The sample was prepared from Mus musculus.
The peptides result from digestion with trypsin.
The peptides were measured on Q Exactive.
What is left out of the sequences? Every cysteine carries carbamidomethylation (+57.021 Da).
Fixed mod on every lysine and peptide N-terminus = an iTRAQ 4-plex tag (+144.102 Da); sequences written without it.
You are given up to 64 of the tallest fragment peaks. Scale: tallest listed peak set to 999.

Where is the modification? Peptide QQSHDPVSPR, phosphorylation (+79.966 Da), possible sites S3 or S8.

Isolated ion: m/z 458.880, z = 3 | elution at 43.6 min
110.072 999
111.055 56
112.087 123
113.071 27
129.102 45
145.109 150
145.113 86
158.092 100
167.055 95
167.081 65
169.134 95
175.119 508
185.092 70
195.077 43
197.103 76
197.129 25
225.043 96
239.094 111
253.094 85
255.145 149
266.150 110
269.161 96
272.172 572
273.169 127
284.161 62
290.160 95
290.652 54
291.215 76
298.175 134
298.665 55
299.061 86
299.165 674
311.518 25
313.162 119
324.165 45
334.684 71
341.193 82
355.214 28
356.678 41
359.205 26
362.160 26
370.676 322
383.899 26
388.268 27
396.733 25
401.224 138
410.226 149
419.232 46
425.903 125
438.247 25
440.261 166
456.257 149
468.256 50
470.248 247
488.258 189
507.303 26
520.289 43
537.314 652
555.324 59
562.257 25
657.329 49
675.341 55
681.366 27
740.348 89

Site assignment: S8 (QQSHDPVS[+79.9663]PR). Localization to S8 is in line with b4^2 at 313.162, b5^2 at 370.676 and b3 at 488.258; localization to S3 is not.

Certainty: 0.99
Peak labels: 110.072: imm H, 537.314: y5-H3PO4, 272.172: y2, 175.119: y1, 370.676: b5^2, 470.248: b3-H2O, 488.258: b3, 440.261: y4-H3PO4, 145.109: intact tag, 255.145: y2-NH3, 401.224: b2, 273.169: b1, 112.087: imm R-NH3, 313.162: b4^2, 158.092: y1-NH3, 269.161: y5-H3PO4^2, 169.134: internal PV-CO, 740.348: b5, 253.094: internal HD, 341.193: y3-H3PO4, 362.160: b5-NH3^2, 197.129: internal PV